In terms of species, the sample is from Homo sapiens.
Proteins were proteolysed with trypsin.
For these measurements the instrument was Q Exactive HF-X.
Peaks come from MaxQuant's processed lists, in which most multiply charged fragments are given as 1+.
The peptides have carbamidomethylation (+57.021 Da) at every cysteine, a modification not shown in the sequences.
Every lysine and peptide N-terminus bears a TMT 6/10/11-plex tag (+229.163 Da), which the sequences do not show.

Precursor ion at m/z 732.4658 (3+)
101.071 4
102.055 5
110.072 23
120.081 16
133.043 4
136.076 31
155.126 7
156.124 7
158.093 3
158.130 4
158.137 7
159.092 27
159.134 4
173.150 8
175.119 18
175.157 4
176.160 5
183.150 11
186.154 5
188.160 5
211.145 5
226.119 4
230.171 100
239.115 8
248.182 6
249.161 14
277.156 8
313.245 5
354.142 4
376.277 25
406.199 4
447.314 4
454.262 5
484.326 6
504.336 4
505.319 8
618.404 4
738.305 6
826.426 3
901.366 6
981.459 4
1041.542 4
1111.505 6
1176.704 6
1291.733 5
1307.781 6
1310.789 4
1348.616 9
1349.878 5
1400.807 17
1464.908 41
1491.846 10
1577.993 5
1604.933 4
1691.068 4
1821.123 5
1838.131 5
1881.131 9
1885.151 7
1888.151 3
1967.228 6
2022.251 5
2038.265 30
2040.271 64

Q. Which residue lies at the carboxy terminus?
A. Lysine [K].

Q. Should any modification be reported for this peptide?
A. The answer is no.

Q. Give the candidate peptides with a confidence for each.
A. YKKLEDLLEK
Confidence in the match: near certain, 99%

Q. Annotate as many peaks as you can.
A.
y1	376.28
y2	505.32
y3	618.40
b5	1349.88
b6	1464.91
b7	1577.99
b8	1691.07
imm E	102.06
imm Y	136.08
tag ion	230.17

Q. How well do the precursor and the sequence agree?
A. Error in ppm: +0.3 (calculated m/z 732.4656).